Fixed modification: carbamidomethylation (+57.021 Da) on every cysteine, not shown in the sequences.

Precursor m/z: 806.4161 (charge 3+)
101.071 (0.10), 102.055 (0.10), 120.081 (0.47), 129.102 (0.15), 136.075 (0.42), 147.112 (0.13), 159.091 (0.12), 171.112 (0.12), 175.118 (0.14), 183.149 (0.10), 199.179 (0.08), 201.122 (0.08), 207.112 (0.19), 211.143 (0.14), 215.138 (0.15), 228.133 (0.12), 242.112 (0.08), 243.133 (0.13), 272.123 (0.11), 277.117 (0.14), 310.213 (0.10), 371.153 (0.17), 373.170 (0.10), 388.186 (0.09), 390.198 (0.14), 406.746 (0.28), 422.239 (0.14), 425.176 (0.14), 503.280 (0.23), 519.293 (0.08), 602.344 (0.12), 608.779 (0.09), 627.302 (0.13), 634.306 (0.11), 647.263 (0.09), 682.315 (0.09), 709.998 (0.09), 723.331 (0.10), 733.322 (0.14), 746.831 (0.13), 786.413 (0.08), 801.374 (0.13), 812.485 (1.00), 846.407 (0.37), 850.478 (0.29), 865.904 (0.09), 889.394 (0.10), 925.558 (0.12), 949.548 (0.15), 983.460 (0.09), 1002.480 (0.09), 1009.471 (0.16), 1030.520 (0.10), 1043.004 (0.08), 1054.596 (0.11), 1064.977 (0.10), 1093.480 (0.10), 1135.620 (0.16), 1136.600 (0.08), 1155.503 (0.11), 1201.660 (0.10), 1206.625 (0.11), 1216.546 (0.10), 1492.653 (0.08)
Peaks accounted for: 101.071 imm. Q, 102.055 imm. E, 120.081 imm. F, 129.102 y1-H2O, 147.112 y1, 183.149 internal LP-CO, 211.143 internal LP, 228.133 internal NL, 242.112 internal PSG, 243.133 y4-H2O(2+), 277.117 internal EF, 310.213 internal PLV, 371.153 internal PSGE, 373.170 y3-NH3, 390.198 y3, 406.746 y7(2+), 422.239 internal PPNL, 425.176 b4, 503.280 y4, 519.293 y9-NH3(2+), 602.344 y5, 608.779 b12(2+), 647.263 internal PSGEFE, 682.315 b13(2+), 733.322 b7, 746.831 b14(2+), 786.413 y14(2+), 812.485 y7, 846.407 b8, 925.558 y8, 1054.596 y9, 1201.660 y10, 1216.546 b12, 1492.653 b14
Putative peptide: SAHEPPNLPSGEFEIPLVIQDK
How sure: near certain
Could also be: none close
Modified residues: none | Calculated mass: 2416.2274 Da | Mass error: -0.4 ppm | Bond coverage: 11 of 21

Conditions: Species sampled: Marchantia polymorpha. Experimental condition: run type: fraction series; material: thallus with rhizoids; pooled conditions: Tak-1, Tak-2, Mpfer-1, Mpmri-1; extract: strong cation exchange fractionation; fraction: SCX fraction 7. Protease: trypsin. Instrument: Q Exactive Plus (fragmentation by HCD).